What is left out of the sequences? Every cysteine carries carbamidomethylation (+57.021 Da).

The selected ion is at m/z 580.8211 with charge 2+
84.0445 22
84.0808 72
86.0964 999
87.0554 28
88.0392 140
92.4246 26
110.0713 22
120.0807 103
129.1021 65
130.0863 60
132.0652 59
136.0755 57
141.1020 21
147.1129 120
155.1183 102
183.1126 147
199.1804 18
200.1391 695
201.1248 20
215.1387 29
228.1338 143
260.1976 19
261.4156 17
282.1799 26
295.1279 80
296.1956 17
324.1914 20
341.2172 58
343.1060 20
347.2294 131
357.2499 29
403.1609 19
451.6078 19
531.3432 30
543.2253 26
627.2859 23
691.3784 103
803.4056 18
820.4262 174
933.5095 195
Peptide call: NLLECALSLK
Conf.: very high, 99%
Mods: only the fixed ones | Calculated mass: 1159.6271 Da | Matched intensity: 79% | Cleavages seen: 7 of 9 | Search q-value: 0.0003 | Measured neutral mass: 1159.628 Da
Fragment annotation:
imm(L/I)	86.10
a(2)	200.14
y(8)	933.51
y(7)	820.43
internal LS-H2O	183.11
b(2)	228.13
y(3)	347.23
y(1)	147.11
y(6)	691.38
imm(K-NH3)	84.08
y(1)-H2O	129.10
y(1)-NH3	130.09
b(3)	341.22
y(5)	531.34
a(1)	87.06
imm(E-H2O)	84.04
b(3)-NH3	324.19
internal LS	201.12
y(2)	260.20
internal LEC	403.16
y(7)-NH3	803.41

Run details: Conditions of this sample: organism: Helicobacter pylori. Peptides were produced with trypsin as the protease.